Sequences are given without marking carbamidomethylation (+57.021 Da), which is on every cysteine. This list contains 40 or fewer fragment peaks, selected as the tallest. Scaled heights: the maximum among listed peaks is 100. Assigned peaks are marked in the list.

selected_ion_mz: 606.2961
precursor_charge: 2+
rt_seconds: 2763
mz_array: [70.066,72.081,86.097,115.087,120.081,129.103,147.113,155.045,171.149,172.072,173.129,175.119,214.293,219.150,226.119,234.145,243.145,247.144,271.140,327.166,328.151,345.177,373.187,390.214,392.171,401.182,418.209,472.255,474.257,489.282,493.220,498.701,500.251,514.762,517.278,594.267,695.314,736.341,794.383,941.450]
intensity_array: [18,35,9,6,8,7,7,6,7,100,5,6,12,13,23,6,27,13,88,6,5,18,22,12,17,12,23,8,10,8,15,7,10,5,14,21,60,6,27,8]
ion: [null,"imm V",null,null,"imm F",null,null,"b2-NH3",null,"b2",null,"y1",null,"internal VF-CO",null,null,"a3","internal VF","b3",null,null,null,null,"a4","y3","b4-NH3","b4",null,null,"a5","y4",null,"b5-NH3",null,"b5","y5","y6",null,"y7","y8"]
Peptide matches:
* GNVFVTTTGCR (prob. 99%)
Formula: C50H82N16O17S
Mass error: +1.0 ppm
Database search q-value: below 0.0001
Protein's organism: Cryptococcus neoformans
Measured neutral mass: 1210.578 Da

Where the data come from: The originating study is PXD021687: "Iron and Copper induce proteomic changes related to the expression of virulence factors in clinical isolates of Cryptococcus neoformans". Source organism: Cryptococcus neoformans VNI. Cells were broken by bead beating in lysis buffer and the cytoplasmic extract was cleaned on a concentrator gel. Proteins were reduced, alkylated and digested in-gel with trypsin. Label-free nanoLC-MS/MS was run on an EASY-nLC1000 with a Q Exactive HF. Recorded for this sample: strain: clinical isolate 2807 (VNI); material: cytoplasmic protein extract of yeast cells; medium: minimal medium. Digestion enzyme: trypsin. The spectra were recorded on Q Exactive HF.